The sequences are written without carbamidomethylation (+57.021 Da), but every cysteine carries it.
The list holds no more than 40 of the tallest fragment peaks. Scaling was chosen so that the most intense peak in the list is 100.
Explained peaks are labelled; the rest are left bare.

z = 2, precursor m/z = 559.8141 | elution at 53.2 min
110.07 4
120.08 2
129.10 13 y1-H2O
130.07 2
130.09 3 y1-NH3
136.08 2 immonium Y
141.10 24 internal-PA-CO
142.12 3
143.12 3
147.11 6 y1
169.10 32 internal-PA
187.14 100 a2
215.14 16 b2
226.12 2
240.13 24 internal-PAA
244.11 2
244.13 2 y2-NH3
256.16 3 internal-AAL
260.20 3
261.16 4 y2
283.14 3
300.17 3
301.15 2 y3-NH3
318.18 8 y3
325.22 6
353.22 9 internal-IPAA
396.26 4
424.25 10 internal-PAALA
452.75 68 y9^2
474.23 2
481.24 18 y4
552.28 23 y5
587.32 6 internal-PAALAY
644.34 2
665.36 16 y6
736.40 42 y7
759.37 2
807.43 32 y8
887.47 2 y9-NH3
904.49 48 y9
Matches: {"TIPAALAYGNK": 0.99}
Mods: none
Molecular formula: C51H83N13O15
Error: +0.4 ppm
Explained intensity: 92%
Cleavages seen: 9 of 10
From protein: FK506-binding protein (A0A0F7SIZ7)
Taxon: Phaffia rhodozyma
Termini: one end was not made by the enzyme
Stretches of unproven order: T1-I2

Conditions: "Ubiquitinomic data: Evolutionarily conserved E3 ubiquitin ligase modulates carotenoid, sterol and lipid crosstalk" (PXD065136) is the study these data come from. Organism(s): Phaffia rhodozyma. Proteins were extracted from 12 h cultures in urea buffer, alkylated with iodoacetamide, digested with trypsin and desalted on C18. K-ε-GG peptides were enriched by antibody. Analysis used nanoLC C18 on a Q Exactive HF-X in positive mode, DDA top20 with HCD. Sample details: strain: CBS 6938; material: cells; time: 12 h culture; extract: K-ε-GG ubiquitin remnant peptide enrichment. The protease used was trypsin. Spectra from Q Exactive HF-X, fragmentation method HCD.